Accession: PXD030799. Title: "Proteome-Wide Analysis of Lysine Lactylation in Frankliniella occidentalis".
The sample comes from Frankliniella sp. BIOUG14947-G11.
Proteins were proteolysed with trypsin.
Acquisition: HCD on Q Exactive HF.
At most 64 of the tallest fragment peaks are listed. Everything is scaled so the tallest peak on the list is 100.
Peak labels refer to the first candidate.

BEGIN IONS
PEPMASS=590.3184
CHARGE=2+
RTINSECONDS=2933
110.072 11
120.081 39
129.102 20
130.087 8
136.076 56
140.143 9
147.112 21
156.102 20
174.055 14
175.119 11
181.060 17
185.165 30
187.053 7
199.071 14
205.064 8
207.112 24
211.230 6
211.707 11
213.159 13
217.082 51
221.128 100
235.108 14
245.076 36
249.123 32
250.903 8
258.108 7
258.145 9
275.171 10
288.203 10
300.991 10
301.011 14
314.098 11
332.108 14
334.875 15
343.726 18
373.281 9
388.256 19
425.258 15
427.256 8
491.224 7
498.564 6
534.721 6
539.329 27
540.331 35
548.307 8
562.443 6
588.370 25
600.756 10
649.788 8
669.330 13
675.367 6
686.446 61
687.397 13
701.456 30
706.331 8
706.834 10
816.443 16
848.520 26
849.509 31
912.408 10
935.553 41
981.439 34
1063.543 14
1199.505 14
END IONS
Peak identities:
217.082,a2
935.553,y7
120.081,immonium F
245.076,b2
701.456,y5
848.520,y6
588.370,y4
147.112,y1
129.102,y1-H2O
388.256,y3
332.108,b3
314.098,b3-H2O
275.171,y2
258.145,y2-NH3
548.307,SFLK(lac) internal
130.087,y1-NH3
Interpretation: DESFLK(lac)LQK (prob. 90%)
PTMs: lactylation on K6
Elemental formula: C53H86N12O18
Calculated monoisotopic mass: 1178.6183 Da
Explained intensity: 30%
Bond coverage: 7 of 8
Measured neutral mass: 1178.622 Da
Residues the ladder does not order: D1-E2